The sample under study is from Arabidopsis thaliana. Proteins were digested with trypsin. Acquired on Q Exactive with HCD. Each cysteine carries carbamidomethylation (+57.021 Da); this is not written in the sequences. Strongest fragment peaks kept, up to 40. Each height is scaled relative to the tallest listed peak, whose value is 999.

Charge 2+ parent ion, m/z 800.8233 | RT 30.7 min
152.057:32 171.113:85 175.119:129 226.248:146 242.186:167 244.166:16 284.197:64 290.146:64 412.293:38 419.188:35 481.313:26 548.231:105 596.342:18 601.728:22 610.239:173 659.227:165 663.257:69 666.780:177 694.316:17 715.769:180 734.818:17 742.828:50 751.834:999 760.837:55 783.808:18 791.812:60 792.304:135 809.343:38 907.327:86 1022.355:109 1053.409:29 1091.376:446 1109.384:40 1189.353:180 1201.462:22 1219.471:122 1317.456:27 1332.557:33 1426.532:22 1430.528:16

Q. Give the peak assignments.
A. 175.12 [y1 +R]; 290.15 [y2 +D]; 419.19 [y3 +E]; 548.23 [y4 +E]; 663.26 [y5 +D]; 792.30 [y6 +E]; 907.33 [y7 +D]; 1022.36 [y8 +D]; 1189.35 [y9 +S[Phospho]]; 1317.46 [y10 +K]; 659.23 [y10^2]; 1430.53 [y11 +L]; 715.77 [y11^2]; 171.11 [b2 +GI]; 284.20 [b3 +L]; 412.29 [b4 +K]; 694.32 [b6 +S[Phospho]D]; 809.34 [b7 +D]; 1053.41 [b9 +ED]; 1426.53 [b12 +EED]; 1091.38 [y9-H3PO4]; 1219.47 [y10-H3PO4]; 610.24 [y10-H3PO4^2]; 1332.56 [y11-H3PO4]; 666.78 [y11-H3PO4^2]; 481.31 [b5-H3PO4]; 596.34 [b6-H3PO4]; 751.83 [precursor-H3PO4^2]; 791.81 [precursor-H2O^2]; 242.19 [internal LK]

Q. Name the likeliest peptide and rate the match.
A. GILKS[Phospho]DDEDEEDR
Assignment confidence: almost certain, 99%

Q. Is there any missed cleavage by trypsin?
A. 1; cleavage was missed after K4.

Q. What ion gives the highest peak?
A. Peak m/z 751.834 -> precursor-H3PO4^2: the whole peptide after loss of phosphoric acid.